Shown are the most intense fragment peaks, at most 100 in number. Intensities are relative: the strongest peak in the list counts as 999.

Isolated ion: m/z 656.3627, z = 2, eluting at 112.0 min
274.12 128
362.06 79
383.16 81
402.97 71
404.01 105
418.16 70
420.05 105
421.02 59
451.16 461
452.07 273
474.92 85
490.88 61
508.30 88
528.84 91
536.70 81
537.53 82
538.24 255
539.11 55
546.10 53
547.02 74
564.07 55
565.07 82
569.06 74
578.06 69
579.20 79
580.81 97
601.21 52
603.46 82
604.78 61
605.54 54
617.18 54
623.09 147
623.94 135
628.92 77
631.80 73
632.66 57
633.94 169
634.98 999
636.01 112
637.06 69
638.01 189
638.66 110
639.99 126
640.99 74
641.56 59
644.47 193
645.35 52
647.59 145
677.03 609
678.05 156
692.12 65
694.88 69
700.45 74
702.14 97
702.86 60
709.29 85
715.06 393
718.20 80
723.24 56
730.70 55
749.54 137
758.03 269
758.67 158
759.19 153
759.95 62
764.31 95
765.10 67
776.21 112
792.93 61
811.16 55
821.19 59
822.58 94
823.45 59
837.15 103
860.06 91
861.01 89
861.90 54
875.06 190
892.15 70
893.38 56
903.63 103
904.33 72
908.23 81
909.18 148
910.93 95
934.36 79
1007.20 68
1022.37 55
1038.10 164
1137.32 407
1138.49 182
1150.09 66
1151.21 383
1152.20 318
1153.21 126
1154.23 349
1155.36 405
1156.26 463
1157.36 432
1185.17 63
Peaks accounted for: 362.06 [b1], 474.92 [b2], 617.18 [y5-H2O], 634.98 [y5], 636.01 [y5+i], 677.03 [b4], 678.05 [b4+i], 758.03 [b5-H2O], 776.21 [b5], 837.15 [y7], 875.06 [b6], 1022.37 [b7], 1137.32 [b8], 1138.49 [b8+i]
Peptide candidates:
1. (+304.21)-GISDVVFDR (90%)
Elemental formula: C52[13C]7H95N13[15N]2O18
Calculated mass: 1310.7155 Da
Explained intensity: 25%
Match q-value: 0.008
Measured neutral mass: 1310.711 Da
Residues the ladder does not order: S3-D4

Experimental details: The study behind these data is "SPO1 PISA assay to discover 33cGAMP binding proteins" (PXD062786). Sample origin: Bacillus phage SPO1. Sample details: material: phage-infected cell lysate; extract: soluble protein after heat treatment (PISA); multiplexed conditions: buffer control, 3′3′-cGAMP 200 µM, 3′3′-cGG 200 µM; heat gradient 48–58 °C. The proteins had been digested by trypsin. Acquisition: CID on Orbitrap Eclipse. Fragment tolerance: 0.5 m/z.